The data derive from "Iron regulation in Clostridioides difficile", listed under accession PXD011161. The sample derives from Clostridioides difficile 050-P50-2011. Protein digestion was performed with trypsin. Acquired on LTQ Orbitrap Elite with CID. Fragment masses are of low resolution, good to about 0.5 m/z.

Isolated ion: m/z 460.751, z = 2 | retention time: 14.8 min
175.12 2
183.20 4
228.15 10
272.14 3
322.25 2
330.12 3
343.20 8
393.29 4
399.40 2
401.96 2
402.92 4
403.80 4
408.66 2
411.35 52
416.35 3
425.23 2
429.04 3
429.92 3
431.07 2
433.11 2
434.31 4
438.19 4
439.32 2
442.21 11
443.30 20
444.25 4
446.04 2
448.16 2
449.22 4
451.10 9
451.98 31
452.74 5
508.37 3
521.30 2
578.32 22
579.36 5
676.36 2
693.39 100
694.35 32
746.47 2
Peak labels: y(1) (175.12), y(2) (322.25), y(3) (393.29), y(4) (521.30), y(5) (578.32), y(6) (693.39), y(7)++ (411.35), b(2) (228.15), b(3) (343.20), b(7) (746.47), parent-H2O++ (451.98), y(5) 13C (579.36), y(6) 13C (694.35)
Best hit: VKDGQAFR
Estimated confidence: almost certain
Mods: none
Chemical formula: C40H65N13O12
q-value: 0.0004
Observed mass: 919.487 Da
Stretches of unproven order: none